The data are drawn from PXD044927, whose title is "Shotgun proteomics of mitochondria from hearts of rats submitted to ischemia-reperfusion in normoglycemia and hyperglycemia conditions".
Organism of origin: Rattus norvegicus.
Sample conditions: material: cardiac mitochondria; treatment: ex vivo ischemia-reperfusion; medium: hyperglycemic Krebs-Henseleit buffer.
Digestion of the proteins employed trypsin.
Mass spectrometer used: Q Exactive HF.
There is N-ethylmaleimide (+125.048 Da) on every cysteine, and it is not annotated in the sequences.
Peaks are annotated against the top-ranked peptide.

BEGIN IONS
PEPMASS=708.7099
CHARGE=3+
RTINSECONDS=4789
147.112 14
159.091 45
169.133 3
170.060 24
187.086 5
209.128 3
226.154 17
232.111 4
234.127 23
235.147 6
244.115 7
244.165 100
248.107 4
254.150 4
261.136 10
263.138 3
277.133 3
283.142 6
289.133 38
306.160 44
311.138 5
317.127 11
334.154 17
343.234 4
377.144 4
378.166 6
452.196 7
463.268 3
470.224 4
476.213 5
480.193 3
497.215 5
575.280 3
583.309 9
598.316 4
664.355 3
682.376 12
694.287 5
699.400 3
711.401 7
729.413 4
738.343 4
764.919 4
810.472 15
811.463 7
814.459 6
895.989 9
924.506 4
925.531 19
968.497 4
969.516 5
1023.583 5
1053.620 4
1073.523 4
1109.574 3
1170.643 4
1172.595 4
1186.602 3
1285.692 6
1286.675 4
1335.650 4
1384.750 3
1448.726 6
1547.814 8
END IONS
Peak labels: 147.11 is y1, 159.09 is immonium W, 226.15 is y2-18, 244.17 is y2, 254.15 is PVG internal, 263.14 is YV internal, 283.14 is FY-28 internal, 306.16 is a2, 311.14 is FY internal, 334.15 is b2, 343.23 is y3, 377.14 is DFGG internal, 378.17 is YVD internal, 463.27 is y9(2+), 470.22 is PVGSE internal, 497.22 is b3, 583.31 is PVGSEL internal, 711.40 is y7-18, 729.41 is y7, 764.92 is y15(2+), 810.47 is y8-18, 811.46 is y8-17, 814.46 is y16(2+), 895.99 is y17(2+), 925.53 is y9, 969.52 is y18(2+), 1053.62 is y10
Proposed peptide: WFYVDFGGVKPVGSELVPK - 99%
PTMs: none
Chemical formula: C104H150N22O26
Precursor error: -0.6 ppm
Intensity explained: 59%
Bonds covered: 10 of 18
Observed mass: 2123.108 Da
Residues the ladder does not order: D5-V9, P11-V12, G13-L16